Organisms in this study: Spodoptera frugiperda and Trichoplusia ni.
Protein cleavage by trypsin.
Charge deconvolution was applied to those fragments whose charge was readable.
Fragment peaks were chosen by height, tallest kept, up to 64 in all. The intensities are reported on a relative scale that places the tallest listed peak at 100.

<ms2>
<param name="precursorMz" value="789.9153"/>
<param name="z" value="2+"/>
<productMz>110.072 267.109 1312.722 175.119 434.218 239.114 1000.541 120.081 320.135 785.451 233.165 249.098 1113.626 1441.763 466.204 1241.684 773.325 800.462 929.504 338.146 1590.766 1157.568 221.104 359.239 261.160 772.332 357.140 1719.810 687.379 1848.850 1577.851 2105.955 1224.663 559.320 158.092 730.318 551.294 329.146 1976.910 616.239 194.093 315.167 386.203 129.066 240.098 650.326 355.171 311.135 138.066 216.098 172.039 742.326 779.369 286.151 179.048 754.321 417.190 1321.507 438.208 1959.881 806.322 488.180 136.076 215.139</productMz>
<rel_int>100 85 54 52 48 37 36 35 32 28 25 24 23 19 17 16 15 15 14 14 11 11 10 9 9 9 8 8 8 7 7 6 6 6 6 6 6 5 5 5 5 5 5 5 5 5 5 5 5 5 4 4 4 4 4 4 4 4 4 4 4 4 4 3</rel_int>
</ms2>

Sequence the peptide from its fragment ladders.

Given a precursor m/z of 789.9153 and a charge of 2+, the neutral mass equals 1577.816 Da.

Stepping through the y ions from the C-terminus, beginning from water plus a proton (19.018):
y1 175.119: +156.101 = R
y3 359.239: +184.120 = a gap that may be A + L/I (this step gives no order)
y5 559.320: +200.081 = a gap that may be A + E (this step gives no order)
y6 687.379: +128.059 = Q
y7 800.462: +113.083 = L/I
y8 929.504: +129.042 = E
y9 1000.541: +71.037 = A
y10 1113.626: +113.085 = L/I
y11 1241.684: +128.058 = Q
y12 1312.722: +71.038 = A
y13 1441.763: +129.041 = E
Spacing between the final y ion and MH+: 137.06 = H

Stepping through the b ions from the N-terminus, beginning from a proton (1.007):
b2 267.109: +266.102 = a gap that may be E + H (this step gives no order)
b3 338.146: +71.037 = A
b4 466.204: +128.058 = Q
b6 650.326: +184.122 = a gap that may be A + L/I (this step gives no order)
b7 779.369: +129.043 = E

The steps fix HEAQLAELQ[200.081 Da][184.120 Da]R, where a mass stands for residues that they leave open. L stands for leucine or isoleucine, which have the same mass.

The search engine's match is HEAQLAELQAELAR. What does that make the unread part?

200.081 = AE (calculated 200.080)
184.120 = LA (calculated 184.121)
The whole peptide comes to 1577.816 Da, against 1577.816 measured.

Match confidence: 99%
Peak assignments:
| m/z | ion |
|---|---|
| 110.072 | immonium H |
| 158.092 | y1-17 |
| 175.119 | y1 |
| 239.114 | a2 |
| 249.098 | b2-18 |
| 267.109 | b2 |
| 311.135 | int(EAQ-18) |
| 320.135 | b3-18 |
| 329.146 | int(EAQ) |
| 338.146 | b3 |
| 359.239 | y3 |
| 438.208 | a4 |
| 466.204 | b4 |
| 559.320 | y5 |
| 650.326 | b6 |
| 687.379 | y6 |
| 779.369 | b7 |
| 800.462 | y7 |
| 929.504 | y8 |
| 1000.541 | y9 |
| 1113.626 | y10 |
| 1224.663 | y11-17 |
| 1241.684 | y11 |
| 1312.722 | y12 |
| 1441.763 | y13 |